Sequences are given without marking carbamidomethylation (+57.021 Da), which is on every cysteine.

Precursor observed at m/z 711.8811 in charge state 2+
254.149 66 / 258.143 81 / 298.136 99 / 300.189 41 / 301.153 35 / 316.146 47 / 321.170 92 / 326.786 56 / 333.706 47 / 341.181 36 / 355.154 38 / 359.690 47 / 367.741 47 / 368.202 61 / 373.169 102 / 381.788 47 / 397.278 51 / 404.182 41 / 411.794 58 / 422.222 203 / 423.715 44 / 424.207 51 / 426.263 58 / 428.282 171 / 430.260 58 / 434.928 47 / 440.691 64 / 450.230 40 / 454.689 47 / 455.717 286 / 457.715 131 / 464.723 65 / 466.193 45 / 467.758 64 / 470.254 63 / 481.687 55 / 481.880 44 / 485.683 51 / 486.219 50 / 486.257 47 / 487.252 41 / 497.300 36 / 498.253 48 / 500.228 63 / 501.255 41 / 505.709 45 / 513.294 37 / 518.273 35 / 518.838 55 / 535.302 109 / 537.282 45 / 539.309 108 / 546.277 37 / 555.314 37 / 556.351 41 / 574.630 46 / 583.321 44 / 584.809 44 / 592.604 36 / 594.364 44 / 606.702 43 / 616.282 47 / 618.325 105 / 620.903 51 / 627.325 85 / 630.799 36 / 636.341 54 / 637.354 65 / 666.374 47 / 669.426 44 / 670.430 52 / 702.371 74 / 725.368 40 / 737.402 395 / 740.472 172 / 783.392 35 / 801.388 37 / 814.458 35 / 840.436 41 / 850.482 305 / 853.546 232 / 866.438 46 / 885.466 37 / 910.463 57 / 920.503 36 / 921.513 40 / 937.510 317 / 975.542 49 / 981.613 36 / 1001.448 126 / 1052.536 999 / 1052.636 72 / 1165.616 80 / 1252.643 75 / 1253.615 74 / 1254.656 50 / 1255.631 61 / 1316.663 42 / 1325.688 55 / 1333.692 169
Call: VASLDSLTTITSSK
Match confidence: 99%
Modified residues: none
Calculated mass: 1421.7613 Da
Mass error: -9.6 ppm
Matched intensity: 39%
Bonds covered: 10 of 13
Order taken from the database: V1-A2, S12-K14
Assigned peaks:
258.143	b3
298.136	SLD-H2O internal
316.146	SLD internal
321.170	y3
422.222	y4
486.257	b5
518.273	y5-NH3
535.302	y5
583.321	y11++
618.325	y12-NH3++
636.341	y6
737.402	y7
850.482	y8
920.503	y9-NH3
921.513	y9-NH3 isotope
937.510	y9
1052.536	y10
1165.616	y11
1252.643	y12

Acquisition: Taxon: Bos taurus. Digestion: trypsin. The data come from timsTOF.